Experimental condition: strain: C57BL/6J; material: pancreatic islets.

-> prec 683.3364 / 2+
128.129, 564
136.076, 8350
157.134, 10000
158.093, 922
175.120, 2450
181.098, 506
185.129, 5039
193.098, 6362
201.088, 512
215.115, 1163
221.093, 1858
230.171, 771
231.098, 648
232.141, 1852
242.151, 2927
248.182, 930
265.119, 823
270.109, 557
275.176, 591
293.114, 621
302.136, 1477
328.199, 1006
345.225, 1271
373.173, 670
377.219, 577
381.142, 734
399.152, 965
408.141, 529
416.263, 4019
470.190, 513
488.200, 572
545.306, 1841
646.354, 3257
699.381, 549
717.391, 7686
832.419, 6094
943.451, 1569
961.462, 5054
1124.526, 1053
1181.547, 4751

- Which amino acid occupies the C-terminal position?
  R (arginine).

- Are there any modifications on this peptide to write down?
  Affirmative: deamidation on N6 and deamidation on Q9.

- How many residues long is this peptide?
  The peptide has 13 residues.

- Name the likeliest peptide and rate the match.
  ALGYEN[+0.9840]ATQ[+0.9840]ALGR
ID confidence: almost certain, 99%

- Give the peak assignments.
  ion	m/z
y1	175.120
y2	232.141
y3	345.225
y4	416.263
y5	545.306
y6	646.354
y7	717.391
y8	832.419
y9	961.462
y10	1124.526
y11	1181.547
b2	185.129
b3	242.151
y1-NH3	158.093
y2-NH3	215.115
y3-NH3	328.199
y7-H2O	699.381
y9-H2O	943.451
a2	157.134
GY-CO internal	193.098
Q[+0.9840]A internal	201.088
GY internal	221.093
TQ[+0.9840] internal	231.098
YE-CO internal	265.119
YE internal	293.114
ATQ[+0.9840] internal	302.136
ATQ[+0.9840]A internal	373.173
YEN[+0.9840] internal	408.141
immonium Y	136.076

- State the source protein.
  Galectin-3-binding protein (Lgals3bp, Q07797), residues 64 to 76.

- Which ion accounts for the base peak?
  Ion a2 is the peak at m/z 157.134: the first 2 residues (AL), charge 1+, minus CO.

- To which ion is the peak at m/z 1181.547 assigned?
  m/z 1181.547: y11, the last 11 residues (GYENATQALGR), charge 1+.

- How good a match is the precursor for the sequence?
  m/z (calc) = 683.3359; error = +0.8 ppm.